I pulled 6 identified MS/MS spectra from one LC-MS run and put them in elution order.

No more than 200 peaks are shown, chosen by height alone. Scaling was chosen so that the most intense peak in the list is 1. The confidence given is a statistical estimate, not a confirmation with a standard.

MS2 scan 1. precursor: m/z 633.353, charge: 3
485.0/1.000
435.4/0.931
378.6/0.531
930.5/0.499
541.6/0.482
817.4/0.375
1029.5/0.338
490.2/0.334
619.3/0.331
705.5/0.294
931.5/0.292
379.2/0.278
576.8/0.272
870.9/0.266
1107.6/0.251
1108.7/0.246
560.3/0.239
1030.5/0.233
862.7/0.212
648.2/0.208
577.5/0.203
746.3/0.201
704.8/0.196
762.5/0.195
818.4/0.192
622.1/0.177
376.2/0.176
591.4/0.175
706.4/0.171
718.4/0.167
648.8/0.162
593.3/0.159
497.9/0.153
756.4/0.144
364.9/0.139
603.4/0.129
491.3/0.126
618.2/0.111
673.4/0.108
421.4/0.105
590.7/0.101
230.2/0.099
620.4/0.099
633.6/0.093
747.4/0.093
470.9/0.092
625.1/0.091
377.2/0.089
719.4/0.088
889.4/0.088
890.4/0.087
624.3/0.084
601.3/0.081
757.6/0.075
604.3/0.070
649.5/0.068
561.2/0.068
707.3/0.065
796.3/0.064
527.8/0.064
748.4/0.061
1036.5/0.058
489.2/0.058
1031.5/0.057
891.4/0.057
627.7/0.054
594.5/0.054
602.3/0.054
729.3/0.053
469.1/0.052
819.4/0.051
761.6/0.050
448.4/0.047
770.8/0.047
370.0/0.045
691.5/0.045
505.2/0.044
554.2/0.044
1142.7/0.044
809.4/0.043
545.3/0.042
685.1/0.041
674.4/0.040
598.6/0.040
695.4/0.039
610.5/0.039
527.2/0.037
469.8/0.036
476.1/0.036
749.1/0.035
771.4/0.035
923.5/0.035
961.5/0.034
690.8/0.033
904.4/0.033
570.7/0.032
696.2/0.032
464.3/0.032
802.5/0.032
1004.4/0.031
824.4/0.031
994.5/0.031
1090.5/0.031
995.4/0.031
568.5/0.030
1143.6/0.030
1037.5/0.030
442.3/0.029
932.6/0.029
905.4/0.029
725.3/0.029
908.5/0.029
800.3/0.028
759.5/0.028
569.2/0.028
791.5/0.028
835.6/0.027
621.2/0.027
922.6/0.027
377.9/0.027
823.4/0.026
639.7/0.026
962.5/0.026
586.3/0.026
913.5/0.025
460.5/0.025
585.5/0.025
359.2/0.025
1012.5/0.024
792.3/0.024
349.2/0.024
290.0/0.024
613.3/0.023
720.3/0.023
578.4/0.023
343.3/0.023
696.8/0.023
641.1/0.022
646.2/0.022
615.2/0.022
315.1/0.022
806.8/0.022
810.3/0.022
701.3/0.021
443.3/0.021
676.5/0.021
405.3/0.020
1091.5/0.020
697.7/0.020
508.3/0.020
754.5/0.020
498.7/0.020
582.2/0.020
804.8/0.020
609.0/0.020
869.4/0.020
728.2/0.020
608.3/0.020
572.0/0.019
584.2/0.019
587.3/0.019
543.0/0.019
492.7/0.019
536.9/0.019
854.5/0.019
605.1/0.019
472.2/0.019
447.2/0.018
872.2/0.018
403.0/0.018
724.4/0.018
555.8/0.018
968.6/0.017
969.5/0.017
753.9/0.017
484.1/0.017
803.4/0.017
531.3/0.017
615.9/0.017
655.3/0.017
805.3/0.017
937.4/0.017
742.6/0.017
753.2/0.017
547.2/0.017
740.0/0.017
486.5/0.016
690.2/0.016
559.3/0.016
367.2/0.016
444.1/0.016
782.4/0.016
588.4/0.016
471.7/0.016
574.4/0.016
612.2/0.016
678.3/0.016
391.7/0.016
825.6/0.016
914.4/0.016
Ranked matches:
#1 [TMT6plex]-FGGQHLVIAQQSLDR	confident, 99%
Share of listed intensity explained: 43% | Cleavages seen: 10 of 14 | Measured neutral mass: 1897.037 Da | Specificity: one end was not made by the enzyme
Annotated peaks:
290.0 y(2)
490.2 y(4)
618.2 y(5)
746.3 y(6)
817.4 y(7)
930.5 y(8)
1029.5 y(9)
1142.7 y(10)
619.3 b(4)
756.4 b(5)
378.6 b(5)^2
435.4 b(6)^2
485.0 b(7)^2
541.6 b(8)^2
576.8 b(9)^2
862.7 b(14)^2
349.2 a(1)
601.3 b(4)-H2O or y(5)-NH3
704.8 b(11)^2 or y(12)^2
620.4 b(4)+i
747.4 y(6)+i
818.4 y(7)+i
931.5 y(8)+i
1030.5 y(9)+i
1143.6 y(10)+i

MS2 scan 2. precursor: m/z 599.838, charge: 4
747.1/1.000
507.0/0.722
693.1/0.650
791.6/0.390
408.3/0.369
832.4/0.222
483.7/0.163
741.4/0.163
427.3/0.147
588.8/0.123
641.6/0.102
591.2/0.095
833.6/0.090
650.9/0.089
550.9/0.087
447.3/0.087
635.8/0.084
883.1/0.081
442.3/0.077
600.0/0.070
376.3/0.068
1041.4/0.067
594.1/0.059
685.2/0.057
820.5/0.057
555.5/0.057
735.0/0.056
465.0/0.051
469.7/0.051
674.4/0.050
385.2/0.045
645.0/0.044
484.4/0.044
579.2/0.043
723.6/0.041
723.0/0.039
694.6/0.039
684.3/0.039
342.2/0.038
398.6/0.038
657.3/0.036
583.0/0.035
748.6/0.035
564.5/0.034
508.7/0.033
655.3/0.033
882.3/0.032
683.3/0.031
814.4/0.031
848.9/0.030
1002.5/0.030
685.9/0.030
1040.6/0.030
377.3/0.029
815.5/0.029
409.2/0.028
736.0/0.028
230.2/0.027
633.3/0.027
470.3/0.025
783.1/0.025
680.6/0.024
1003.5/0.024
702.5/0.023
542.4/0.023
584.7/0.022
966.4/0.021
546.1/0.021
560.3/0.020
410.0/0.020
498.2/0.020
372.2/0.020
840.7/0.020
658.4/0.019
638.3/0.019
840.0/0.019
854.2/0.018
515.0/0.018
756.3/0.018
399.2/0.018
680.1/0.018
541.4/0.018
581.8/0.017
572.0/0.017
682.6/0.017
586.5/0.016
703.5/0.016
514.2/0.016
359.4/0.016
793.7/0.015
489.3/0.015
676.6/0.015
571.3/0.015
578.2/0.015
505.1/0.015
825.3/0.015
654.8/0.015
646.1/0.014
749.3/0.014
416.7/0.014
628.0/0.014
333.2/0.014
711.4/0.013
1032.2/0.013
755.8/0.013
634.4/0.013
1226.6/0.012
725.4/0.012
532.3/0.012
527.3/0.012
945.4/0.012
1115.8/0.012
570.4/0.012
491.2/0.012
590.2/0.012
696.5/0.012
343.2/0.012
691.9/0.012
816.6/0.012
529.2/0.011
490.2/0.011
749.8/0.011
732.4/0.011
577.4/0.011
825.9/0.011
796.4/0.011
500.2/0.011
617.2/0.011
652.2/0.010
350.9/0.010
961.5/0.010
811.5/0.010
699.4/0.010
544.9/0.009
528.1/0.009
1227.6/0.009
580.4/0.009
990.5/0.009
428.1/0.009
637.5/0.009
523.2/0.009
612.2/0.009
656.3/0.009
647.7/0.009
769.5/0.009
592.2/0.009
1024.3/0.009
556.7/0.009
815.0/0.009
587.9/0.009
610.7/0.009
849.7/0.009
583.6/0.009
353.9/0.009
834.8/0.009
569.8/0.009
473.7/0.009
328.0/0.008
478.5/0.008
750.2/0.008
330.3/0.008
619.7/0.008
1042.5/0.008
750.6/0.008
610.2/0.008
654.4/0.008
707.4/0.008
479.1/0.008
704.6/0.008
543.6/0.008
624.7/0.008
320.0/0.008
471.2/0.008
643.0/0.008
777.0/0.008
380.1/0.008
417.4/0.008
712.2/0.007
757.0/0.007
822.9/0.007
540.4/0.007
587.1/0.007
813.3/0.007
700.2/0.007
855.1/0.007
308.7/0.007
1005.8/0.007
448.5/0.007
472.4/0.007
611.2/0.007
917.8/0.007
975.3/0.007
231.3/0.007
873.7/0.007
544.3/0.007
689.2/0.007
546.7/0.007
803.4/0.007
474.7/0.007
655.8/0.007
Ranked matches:
#1 [TMT6plex]-LK[TMT6plex]DLVNQDGGENWAK[TMT6plex], carrying a sodium ion in place of a proton (+21.982 Da) at an undetermined site	fairly confident, 90%
Measured neutral mass: 2395.323 Da
Annotated peaks:
376.3 y(1)
447.3 y(2)
633.3 y(3)
747.1 y(4)
507.0 y(7)^2
564.5 y(8)^2
735.0 y(11)^2
791.6 y(12)^2
848.9 y(13)^2
408.3 b(3)^2
635.8 b(7)^2
693.1 b(8)^2
741.4 b(10)-NH3^2 or b(10)-H2O^2
448.5 y(2)+i
634.4 y(3)+i

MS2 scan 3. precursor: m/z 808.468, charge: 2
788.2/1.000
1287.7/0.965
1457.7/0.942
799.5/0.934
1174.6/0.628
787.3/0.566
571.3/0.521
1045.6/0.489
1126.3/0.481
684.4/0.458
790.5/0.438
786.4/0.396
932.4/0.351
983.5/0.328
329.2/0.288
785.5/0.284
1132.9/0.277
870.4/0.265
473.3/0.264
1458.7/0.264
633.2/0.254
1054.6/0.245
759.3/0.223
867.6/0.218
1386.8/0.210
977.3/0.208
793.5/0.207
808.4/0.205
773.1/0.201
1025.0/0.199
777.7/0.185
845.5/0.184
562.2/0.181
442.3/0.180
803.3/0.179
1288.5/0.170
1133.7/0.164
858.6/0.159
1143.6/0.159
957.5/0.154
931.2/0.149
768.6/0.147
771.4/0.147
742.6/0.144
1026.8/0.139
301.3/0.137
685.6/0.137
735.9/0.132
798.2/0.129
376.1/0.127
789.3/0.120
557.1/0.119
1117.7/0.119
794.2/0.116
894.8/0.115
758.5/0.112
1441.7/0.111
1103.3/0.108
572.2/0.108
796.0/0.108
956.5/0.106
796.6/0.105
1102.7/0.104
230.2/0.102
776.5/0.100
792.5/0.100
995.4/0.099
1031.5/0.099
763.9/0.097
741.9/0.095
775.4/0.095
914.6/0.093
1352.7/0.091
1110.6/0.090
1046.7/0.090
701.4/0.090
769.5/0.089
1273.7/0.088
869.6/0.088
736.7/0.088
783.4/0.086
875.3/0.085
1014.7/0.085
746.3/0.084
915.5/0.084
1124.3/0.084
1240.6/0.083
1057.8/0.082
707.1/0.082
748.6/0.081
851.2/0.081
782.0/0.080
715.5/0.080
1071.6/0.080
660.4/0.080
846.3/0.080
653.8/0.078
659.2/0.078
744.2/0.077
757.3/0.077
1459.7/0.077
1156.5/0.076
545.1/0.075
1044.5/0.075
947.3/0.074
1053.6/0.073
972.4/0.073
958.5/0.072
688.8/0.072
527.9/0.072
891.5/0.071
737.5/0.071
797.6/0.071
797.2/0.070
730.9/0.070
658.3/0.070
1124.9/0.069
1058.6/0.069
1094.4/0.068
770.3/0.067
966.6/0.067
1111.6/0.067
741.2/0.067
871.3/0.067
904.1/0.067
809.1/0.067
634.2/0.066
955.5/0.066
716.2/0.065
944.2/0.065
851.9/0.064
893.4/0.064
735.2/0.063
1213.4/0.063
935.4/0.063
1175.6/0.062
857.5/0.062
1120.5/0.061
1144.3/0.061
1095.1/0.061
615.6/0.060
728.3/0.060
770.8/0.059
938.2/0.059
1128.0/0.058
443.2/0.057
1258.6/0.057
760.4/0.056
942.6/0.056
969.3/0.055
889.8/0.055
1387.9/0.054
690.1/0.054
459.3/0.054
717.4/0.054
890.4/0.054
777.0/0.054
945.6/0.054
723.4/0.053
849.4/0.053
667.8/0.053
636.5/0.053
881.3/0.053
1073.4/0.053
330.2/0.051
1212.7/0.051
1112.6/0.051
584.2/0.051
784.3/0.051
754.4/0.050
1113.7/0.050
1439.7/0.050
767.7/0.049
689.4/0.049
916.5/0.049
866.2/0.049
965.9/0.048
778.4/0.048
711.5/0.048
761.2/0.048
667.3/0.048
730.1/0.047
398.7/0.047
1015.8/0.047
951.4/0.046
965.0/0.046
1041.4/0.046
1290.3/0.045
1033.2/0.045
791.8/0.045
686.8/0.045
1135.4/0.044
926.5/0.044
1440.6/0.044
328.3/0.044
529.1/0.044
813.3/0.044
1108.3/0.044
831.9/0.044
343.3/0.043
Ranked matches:
#1 [TMT6plex]-VIELQ[Deamidated]GIAGTSAAR	confident, 99%
Share of listed intensity explained: 30% | Cleavages seen: 10 of 13 | Measured neutral mass: 1614.921 Da
Annotated peaks:
562.2 y(6)
633.2 y(7)
746.3 y(8)
803.3 y(9)
932.4 y(10)
1045.6 y(11)
1174.6 y(12)
1287.7 y(13)
329.2 b(1)
442.3 b(2)
571.3 b(3)
684.4 b(4)
870.4 b(6)
983.5 b(7)
1054.6 b(8)
1212.7 b(10)
1441.7 b(13)
728.3 y(8)-H2O
966.6 b(7)-NH3
1352.7 b(12)-H2O
301.3 a(1)
799.5 p-H2O^2
443.2 b(2)+i
572.2 b(3)+i
634.2 y(7)+i
685.6 b(4)+i
871.3 b(6)+i
1046.7 y(11)+i
1175.6 y(12)+i
1288.5 y(13)+i

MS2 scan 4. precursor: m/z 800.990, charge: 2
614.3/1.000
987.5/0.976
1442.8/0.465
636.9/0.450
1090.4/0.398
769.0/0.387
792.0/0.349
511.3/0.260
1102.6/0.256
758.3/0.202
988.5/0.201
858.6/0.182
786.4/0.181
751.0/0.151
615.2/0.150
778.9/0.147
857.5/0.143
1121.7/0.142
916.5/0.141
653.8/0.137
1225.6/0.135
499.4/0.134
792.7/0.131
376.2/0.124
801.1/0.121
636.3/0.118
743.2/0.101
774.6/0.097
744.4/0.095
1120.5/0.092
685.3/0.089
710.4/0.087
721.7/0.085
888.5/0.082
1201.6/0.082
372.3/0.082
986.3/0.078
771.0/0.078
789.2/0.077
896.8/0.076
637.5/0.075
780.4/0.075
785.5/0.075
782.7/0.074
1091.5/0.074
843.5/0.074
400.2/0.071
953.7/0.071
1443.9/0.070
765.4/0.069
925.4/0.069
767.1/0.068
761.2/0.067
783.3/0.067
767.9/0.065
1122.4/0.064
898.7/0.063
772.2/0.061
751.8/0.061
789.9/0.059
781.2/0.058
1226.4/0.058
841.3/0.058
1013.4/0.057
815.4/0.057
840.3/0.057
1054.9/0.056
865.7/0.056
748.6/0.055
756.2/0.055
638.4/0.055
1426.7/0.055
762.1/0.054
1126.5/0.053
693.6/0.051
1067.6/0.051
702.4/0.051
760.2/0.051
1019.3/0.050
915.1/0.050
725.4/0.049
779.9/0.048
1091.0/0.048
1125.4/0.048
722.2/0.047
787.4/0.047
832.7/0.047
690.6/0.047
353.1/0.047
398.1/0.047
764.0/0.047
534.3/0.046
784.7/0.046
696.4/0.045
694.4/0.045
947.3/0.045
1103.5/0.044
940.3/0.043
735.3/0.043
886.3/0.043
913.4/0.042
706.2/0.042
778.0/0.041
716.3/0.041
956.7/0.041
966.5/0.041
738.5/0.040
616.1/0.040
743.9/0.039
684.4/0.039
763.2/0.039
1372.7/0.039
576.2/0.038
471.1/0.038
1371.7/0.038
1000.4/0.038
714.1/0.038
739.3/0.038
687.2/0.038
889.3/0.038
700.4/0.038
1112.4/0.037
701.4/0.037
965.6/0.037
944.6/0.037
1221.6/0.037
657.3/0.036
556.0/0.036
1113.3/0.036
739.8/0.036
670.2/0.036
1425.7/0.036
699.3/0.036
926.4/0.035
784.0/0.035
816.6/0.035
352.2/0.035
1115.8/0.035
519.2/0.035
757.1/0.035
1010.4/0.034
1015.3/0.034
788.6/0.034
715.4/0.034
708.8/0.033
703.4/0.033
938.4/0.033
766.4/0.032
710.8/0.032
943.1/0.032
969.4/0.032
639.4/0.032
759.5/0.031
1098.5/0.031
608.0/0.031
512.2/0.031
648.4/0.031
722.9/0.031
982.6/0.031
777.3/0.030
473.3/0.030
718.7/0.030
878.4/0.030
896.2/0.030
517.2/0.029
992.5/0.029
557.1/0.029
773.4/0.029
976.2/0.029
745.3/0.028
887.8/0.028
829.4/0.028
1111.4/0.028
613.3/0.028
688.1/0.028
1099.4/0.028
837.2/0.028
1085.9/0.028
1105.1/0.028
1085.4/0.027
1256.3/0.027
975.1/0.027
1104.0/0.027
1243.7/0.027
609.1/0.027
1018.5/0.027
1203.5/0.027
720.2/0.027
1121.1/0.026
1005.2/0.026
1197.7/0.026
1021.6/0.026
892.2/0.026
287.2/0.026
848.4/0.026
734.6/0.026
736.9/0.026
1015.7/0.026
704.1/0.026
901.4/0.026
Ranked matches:
#1 [TMT6plex]-GLVN[Deamidated]ATGPWVK[TMT6plex]	fairly confident, 90%
Share of listed intensity explained: 28% | Cleavages seen: 9 of 10 | Measured neutral mass: 1599.965 Da
Annotated peaks:
376.2 y(1)
916.5 y(6)
987.5 y(7)
1102.6 y(8)
1201.6 y(9)
287.2 b(1)
499.4 b(3)
614.3 b(4)
685.3 b(5)
786.4 b(6)
843.5 b(7)
1126.5 b(9)
1225.6 b(10)
372.3 a(2)
792.0 p-H2O^2
615.2 b(4)+i
787.4 b(6)+i
988.5 y(7)+i
1103.5 y(8)+i

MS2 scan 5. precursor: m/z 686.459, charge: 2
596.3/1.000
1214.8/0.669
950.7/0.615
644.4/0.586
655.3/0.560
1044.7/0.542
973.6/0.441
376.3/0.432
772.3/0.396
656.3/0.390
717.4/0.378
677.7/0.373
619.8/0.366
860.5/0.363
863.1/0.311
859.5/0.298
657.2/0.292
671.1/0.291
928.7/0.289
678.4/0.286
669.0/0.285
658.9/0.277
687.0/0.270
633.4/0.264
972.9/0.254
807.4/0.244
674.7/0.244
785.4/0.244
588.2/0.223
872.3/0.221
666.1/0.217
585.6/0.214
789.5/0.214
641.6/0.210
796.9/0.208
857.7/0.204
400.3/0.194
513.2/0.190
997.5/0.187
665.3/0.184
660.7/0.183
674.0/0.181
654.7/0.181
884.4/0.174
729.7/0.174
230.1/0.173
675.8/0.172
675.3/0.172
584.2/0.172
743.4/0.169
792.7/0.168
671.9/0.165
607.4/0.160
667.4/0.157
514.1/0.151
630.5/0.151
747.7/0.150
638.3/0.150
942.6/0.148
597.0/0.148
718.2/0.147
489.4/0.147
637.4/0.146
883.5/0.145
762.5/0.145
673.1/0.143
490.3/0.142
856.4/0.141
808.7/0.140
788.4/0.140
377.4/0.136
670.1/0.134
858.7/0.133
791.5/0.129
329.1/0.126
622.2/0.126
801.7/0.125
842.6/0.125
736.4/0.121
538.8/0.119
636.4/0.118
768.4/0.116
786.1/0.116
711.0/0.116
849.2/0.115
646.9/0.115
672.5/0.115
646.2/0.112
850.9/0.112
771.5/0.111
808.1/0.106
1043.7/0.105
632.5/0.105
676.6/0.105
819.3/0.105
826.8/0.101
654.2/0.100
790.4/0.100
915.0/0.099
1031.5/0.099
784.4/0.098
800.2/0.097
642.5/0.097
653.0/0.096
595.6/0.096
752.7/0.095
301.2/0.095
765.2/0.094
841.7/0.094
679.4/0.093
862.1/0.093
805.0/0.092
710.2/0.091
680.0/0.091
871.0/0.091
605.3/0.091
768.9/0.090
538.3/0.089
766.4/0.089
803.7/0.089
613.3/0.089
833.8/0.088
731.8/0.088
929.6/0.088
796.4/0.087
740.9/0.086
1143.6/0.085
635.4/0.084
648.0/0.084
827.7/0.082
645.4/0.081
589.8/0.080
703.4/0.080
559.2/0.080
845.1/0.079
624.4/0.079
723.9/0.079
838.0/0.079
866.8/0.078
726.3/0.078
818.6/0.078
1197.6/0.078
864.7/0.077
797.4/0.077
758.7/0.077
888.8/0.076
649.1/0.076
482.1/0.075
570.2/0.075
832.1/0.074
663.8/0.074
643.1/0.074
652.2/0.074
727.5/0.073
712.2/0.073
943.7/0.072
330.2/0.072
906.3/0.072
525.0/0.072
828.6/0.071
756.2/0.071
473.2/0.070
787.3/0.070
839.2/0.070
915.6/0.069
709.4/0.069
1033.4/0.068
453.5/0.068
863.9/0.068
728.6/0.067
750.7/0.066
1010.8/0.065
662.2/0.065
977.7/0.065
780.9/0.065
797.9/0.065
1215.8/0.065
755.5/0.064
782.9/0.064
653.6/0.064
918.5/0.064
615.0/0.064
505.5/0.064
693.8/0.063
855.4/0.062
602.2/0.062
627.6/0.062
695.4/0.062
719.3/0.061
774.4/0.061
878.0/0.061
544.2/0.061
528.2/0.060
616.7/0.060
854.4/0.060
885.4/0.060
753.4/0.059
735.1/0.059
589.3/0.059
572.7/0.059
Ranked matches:
#1 [TMT6plex]-VAIAAEVLK[TMT6plex]	confident, 99%
Share of listed intensity explained: 13% | Cleavages seen: 8 of 8 | Measured neutral mass: 1370.903 Da | Specificity: one end was not made by the enzyme
Annotated peaks:
376.3 y(1)
489.4 y(2)
717.4 y(4)
788.4 y(5)
859.5 y(6)
1043.7 y(8)
329.1 b(1)
400.3 b(2)
513.2 b(3)
584.2 b(4)
655.3 b(5)
784.4 b(6)
883.5 b(7)
637.4 b(5)-H2O
301.2 a(1)
677.7 p-H2O^2
377.4 y(1)+i

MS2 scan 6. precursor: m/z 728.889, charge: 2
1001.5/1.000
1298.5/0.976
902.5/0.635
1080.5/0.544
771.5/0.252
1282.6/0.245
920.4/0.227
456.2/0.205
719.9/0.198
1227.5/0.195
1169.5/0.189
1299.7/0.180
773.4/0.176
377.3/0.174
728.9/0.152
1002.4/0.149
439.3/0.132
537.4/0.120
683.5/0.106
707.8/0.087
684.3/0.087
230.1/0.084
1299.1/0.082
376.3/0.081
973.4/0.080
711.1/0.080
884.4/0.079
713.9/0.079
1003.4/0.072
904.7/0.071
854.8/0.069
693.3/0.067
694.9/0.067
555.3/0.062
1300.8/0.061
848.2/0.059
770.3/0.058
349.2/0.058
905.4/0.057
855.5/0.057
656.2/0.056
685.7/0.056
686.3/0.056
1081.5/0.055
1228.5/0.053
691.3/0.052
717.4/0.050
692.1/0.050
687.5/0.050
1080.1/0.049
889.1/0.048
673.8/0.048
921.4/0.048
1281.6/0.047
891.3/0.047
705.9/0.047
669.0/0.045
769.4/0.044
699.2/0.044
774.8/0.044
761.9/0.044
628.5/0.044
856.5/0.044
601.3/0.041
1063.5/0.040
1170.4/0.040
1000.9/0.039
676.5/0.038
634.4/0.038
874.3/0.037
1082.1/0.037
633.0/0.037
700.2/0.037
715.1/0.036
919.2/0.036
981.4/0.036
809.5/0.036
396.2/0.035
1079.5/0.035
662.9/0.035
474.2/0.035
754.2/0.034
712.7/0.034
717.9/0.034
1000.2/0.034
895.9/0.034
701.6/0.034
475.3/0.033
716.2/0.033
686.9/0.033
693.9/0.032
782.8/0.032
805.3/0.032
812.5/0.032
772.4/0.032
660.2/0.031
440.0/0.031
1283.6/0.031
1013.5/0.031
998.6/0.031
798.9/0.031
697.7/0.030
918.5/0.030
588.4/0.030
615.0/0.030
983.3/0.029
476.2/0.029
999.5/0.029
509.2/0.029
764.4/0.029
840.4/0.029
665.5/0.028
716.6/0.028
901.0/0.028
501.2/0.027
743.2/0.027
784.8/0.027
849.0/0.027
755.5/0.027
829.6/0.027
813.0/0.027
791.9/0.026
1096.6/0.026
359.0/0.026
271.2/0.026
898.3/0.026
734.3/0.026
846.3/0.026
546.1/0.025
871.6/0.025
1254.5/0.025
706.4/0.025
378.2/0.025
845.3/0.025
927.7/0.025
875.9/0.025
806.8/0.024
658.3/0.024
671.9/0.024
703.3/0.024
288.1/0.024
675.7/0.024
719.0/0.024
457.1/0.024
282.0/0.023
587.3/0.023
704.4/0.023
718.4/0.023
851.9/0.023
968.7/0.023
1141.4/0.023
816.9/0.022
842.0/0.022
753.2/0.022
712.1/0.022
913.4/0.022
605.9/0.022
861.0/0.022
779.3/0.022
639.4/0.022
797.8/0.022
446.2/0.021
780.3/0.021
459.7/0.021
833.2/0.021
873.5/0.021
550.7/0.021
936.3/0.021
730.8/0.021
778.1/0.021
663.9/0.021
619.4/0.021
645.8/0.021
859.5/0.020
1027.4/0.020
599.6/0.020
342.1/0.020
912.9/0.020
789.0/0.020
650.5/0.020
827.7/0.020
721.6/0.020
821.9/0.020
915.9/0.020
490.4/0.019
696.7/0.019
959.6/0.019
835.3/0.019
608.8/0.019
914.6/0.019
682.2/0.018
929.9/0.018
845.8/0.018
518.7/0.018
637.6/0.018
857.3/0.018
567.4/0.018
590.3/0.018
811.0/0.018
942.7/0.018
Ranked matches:
#1 [TMT6plex]-FC[Carbamidomethyl]FSMVPAIR	confident, 99%
Share of listed intensity explained: 39% | Cleavages seen: 8 of 9 | Measured neutral mass: 1455.763 Da | Specificity: one end was not made by the enzyme
Annotated peaks:
456.2 y(4)
555.3 y(5)
773.4 y(7)
920.4 y(8)
1080.5 y(9)
377.3 b(1)
537.4 b(2)
771.5 b(4)
902.5 b(5)
1001.5 b(6)
1169.5 b(8)
1282.6 b(9)
439.3 y(4)-NH3
349.2 a(1)
509.2 a(2)
719.9 p-H2O^2
378.2 b(1)+i
457.1 y(4)+i
772.4 b(4)+i
921.4 y(8)+i
1002.4 b(6)+i
1081.5 y(9)+i
1170.4 b(8)+i
1283.6 b(9)+i

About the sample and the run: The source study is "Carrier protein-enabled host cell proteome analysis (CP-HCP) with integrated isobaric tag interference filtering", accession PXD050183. The sample was prepared from Escherichia coli. Experimental condition: strain: DH5-alpha; material: cell lysate digest; medium: LB broth. Enzyme: trypsin. The instrument in this experiment was Orbitrap Fusion; ions were fragmented by CID. MS2 resolution: low (0.5 m/z tolerance).